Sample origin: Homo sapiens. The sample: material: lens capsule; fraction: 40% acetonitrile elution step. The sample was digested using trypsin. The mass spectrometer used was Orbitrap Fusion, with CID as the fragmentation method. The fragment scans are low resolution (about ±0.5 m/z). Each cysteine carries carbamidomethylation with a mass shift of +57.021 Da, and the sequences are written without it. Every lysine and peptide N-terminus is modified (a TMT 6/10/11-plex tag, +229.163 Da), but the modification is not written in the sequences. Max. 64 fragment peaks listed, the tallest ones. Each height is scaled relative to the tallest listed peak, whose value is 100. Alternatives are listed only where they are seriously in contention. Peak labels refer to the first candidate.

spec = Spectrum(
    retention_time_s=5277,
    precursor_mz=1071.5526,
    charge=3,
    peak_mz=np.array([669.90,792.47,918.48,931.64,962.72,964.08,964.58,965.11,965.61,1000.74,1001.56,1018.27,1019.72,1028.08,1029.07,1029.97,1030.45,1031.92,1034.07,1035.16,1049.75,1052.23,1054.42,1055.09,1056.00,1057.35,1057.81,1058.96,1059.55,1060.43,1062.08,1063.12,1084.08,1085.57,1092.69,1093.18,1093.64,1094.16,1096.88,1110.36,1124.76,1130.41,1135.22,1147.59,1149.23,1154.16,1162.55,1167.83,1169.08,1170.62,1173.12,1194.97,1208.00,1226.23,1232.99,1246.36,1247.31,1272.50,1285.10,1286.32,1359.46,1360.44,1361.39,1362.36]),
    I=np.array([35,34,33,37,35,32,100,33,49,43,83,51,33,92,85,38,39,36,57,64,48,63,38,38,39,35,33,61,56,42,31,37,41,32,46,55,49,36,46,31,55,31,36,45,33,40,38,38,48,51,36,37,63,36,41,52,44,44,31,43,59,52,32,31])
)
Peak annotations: y6 = 669.90, y9 = 1028.08, b10 = 1246.36, b11 = 1359.46, b13²⁺ = 792.47, b16²⁺ = 964.58, b18²⁺ = 1092.69, b10 isotope = 1247.31, b11 isotope = 1360.44
Top candidate: PGYLGGFLLVLHSQTDQEPTCPLGMPR - very low, 35%
Observed mass: 3211.636 Da